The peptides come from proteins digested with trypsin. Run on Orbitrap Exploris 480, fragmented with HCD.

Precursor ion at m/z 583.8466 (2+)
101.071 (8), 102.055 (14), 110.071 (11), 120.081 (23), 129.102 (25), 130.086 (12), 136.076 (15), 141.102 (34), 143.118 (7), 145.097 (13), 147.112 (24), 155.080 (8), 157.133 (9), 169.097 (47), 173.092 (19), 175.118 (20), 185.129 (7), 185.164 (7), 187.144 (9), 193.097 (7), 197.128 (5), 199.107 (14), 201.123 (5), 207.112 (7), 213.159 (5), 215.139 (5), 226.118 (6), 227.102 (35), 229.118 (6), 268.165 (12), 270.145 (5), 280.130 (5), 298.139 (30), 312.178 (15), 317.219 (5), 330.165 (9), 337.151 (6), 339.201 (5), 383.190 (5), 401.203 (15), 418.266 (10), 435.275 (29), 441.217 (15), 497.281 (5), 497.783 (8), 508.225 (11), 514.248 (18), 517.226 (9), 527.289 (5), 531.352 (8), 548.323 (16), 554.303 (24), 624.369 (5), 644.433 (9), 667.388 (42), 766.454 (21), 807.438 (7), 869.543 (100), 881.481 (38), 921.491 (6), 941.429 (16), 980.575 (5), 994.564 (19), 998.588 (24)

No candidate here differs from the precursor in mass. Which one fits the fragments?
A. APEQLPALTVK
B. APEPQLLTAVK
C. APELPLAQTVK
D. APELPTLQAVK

Answer: B, APEPQLLTAVK. b and y ion matches: 9 for A, 11 for B, 8 for C and 9 for D.

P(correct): 99%
Annotation:
- imm. Q, 101.071
- imm. E, 102.055
- y1-H2O, 129.102
- y1-NH3, 130.086
- a2, 141.102
- y1, 147.112
- b2, 169.097
- a3, 270.145
- b3-H2O, 280.130
- b3, 298.139
- y3, 317.219
- PQL internal, 339.201
- y4, 418.266
- y8++, 435.275
- y5, 531.352
- y10++, 548.323
- PQLLTA internal, 624.369
- y6, 644.433
- y8, 869.543
- y9-H2O, 980.575
- y9, 998.588